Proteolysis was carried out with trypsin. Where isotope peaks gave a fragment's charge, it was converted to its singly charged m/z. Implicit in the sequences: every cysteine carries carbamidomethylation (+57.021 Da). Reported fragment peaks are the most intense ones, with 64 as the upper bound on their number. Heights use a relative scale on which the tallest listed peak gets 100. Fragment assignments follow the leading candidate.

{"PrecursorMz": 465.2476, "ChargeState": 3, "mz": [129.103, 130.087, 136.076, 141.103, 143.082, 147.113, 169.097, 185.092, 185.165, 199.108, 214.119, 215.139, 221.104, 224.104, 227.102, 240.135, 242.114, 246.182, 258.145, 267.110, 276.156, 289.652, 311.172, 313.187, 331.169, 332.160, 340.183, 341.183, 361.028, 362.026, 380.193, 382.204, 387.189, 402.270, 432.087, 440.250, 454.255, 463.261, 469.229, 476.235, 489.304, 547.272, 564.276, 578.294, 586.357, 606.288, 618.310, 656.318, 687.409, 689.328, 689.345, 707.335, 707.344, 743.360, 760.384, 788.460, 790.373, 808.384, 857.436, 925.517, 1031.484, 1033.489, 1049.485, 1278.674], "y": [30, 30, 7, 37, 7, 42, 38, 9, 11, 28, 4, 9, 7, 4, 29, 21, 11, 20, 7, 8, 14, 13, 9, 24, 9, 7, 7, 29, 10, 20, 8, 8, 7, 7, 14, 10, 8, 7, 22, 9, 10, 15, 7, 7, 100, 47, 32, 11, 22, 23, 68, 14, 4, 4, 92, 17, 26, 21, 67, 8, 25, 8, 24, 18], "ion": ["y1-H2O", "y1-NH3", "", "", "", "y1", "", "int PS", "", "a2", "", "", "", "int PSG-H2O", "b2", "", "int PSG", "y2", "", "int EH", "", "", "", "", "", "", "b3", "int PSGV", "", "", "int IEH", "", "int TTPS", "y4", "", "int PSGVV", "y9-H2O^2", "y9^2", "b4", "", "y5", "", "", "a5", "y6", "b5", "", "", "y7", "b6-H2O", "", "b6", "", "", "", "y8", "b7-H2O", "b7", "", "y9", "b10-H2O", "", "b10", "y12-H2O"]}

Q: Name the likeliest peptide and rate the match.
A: PEIEHTTPSGVVK (99%)

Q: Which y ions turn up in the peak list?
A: y1, y2, y4, y5, y6, y7, y8 and y9.

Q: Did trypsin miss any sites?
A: Count: 0.

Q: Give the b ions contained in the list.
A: b2, b3, b4, b5, b6, b7 and b10.

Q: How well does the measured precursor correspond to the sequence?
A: The calculated value is m/z 465.2489, and the resulting error is -2.8 ppm.